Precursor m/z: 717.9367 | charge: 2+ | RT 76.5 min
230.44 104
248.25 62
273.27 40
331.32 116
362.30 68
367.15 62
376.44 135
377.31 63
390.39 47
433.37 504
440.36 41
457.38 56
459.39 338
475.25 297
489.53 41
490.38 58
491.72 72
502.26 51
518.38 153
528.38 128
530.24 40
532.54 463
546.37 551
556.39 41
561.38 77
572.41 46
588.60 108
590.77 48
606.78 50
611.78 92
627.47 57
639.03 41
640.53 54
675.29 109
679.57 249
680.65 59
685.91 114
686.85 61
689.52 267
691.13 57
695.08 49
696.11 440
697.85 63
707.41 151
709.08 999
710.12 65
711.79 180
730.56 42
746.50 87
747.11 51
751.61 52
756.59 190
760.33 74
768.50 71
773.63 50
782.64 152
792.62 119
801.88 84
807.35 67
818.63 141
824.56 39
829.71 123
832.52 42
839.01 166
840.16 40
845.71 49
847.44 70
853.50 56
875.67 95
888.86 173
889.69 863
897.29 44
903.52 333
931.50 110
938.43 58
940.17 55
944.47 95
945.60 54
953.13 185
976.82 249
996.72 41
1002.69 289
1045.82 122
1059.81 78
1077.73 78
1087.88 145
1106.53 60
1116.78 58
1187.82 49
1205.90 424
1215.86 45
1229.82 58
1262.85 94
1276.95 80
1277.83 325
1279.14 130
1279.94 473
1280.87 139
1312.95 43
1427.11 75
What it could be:
- (+229.16)-TQSPIFVGK(+229.16) [about even]
- (+229.16)-TQSPLFVGK(+229.16) [about even]
Leucine and isoleucine cannot be told apart here.
Neutral mass: 1433.859 Da
Explained peaks (first sequence): 331.32 [b1] | 376.44 [y1] | 433.37 [y2] | 459.39 [b2] | 518.38 [a3] | 528.38 [b3-H2O] | 532.54 [y3] | 546.37 [b3] | 679.57 [y4] | 680.65 [y4 M+1] | 709.08 [parent-H2O²⁺] | 756.59 [b5] | 792.62 [y5] | 875.67 [a6] | 889.69 [y6] | 903.52 [b6] | 976.82 [y7] | 1002.69 [b7] | 1059.81 [b8]

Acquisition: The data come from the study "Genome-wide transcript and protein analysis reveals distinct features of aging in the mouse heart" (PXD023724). The analysed material came from Mus musculus. Conditions of this sample: strain: Diversity Outbred; material: heart; mixed in run: 10 mice of ages 6, 12 and 18 months, both sexes. Cleavage enzyme: trypsin. Instrument: Orbitrap Fusion; fragmentation: CID. Fragment tolerance: 0.5 m/z.